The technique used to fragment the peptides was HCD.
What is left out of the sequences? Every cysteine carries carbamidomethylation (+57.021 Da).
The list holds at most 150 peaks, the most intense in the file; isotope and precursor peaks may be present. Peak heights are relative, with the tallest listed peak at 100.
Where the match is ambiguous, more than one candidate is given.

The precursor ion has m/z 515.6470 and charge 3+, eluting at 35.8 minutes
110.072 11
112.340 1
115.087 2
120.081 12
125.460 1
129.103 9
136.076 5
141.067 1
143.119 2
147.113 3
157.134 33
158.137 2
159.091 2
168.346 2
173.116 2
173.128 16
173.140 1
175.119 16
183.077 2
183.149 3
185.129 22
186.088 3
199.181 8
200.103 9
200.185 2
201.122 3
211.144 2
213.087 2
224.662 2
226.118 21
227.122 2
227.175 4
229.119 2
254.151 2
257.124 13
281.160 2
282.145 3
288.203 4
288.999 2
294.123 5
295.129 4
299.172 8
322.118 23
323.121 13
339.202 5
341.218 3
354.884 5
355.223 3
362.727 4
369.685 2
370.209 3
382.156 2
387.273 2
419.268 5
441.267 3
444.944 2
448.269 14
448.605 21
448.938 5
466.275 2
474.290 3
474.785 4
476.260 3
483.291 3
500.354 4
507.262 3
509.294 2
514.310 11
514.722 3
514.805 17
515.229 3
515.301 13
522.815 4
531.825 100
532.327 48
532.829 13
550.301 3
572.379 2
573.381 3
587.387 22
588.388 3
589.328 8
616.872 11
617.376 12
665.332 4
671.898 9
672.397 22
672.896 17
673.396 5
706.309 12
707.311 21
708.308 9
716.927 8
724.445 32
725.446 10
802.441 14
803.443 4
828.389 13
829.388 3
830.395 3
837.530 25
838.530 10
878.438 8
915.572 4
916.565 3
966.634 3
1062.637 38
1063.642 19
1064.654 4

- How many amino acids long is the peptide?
  14 residues in total.

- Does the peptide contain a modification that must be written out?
  No modification to report.

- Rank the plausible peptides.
  LAQGLPQLHSLVLR (prob. 0.99)

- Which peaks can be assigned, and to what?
  imm. H: 110.072
a2: 157.134
a2 M+1: 158.137
int. SL-CO: 173.128
y1: 175.119
int. LP-CO: 183.149
b2: 185.129
int. QG: 186.088
int. AQ: 200.103
int. SL: 201.122
int. LP: 211.144
int. PQ: 226.118
int. PQ M+1: 227.122
int. AQG: 257.124
y2: 288.203
int. QGL: 299.172
int. LPQ: 339.202
y6(2+): 362.727
b4: 370.209
y3: 387.273
y7(2+): 419.268
y8-H2O(2+): 474.290
y8-NH3(2+): 474.785
int. PQLH: 476.260
b5: 483.291
y4: 500.354
y9-H2O(2+): 522.815
y9(2+): 531.825
y9(2+) M+1: 532.327
y9(2+) M+2: 532.829
y5: 587.387
y5 M+1: 588.388
y11(2+): 616.872
y11(2+) M+1: 617.376
y12-H2O(2+): 671.898
y12-NH3(2+): 672.397
y12-NH3(2+) M+1: 672.896
y12-NH3(2+) M+2: 673.396
y6: 724.445
y6 M+1: 725.446
y7: 837.530
y7 M+1: 838.530
y9: 1062.637
y9 M+1: 1063.642
y9 M+2: 1064.654

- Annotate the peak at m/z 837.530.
  The peak at m/z 837.530 comes from y7, that is, the last 7 residues (LHSLVLR), charge 1+.

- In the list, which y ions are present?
  y1, y2, y3, y4, y5, y6, y7, y9 and y11.